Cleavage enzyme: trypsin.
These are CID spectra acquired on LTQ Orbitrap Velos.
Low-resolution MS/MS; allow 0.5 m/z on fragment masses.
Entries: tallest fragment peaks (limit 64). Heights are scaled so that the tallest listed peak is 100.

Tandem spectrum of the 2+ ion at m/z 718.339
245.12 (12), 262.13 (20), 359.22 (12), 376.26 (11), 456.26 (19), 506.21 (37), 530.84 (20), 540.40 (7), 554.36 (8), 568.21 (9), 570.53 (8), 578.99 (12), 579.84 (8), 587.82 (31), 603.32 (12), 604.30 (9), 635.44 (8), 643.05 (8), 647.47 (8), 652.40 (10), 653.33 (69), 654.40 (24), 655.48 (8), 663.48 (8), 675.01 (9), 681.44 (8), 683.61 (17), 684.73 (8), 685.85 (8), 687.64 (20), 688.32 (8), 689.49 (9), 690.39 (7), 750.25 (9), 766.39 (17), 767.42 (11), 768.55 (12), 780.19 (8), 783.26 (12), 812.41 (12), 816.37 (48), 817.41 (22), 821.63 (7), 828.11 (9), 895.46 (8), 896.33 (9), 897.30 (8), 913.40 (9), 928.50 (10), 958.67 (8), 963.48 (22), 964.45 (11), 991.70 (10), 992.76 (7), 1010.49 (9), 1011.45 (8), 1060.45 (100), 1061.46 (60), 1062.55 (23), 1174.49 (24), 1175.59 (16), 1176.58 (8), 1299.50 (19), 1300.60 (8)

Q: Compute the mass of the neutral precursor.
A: Subtract 1.00728 from the m/z and multiply the result by 2: 1434.663 Da.

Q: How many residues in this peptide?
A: The peptide has 11 residues.

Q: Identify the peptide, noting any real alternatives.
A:
  FNNPFYFSFSR[Label:13C(6)15N(4)] | confident, 99%

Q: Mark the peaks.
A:
- 506.21: y4
- 653.33: y5
- 816.37: y6
- 963.48: y7
- 1060.45: y8
- 530.84: y8 2+
- 1174.49: y9
- 587.82: y9 2+
- 262.13: b2
- 376.26: b3
- 783.26: b6
- 245.12: b2-NH3
- 603.32: b5-NH3
- 913.40: b7-NH3
- 654.40: y5 isotope
- 817.41: y6 isotope
- 964.45: y7 isotope
- 1061.46: y8 isotope
- 1175.59: y9 isotope

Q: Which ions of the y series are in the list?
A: y4, y5, y6, y7, y8 and y9.

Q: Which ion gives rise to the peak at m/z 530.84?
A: m/z 530.84: y8 2+, the last 8 residues (PFYFSFSR), charge 2+.

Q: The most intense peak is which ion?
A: m/z 1060.45 corresponds to y8, i.e. the last 8 residues (PFYFSFSR), charge 1+.

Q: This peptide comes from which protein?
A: F-box/LRR-repeat protein 18 (FBXL18, Q96ME1), residues 313 to 323.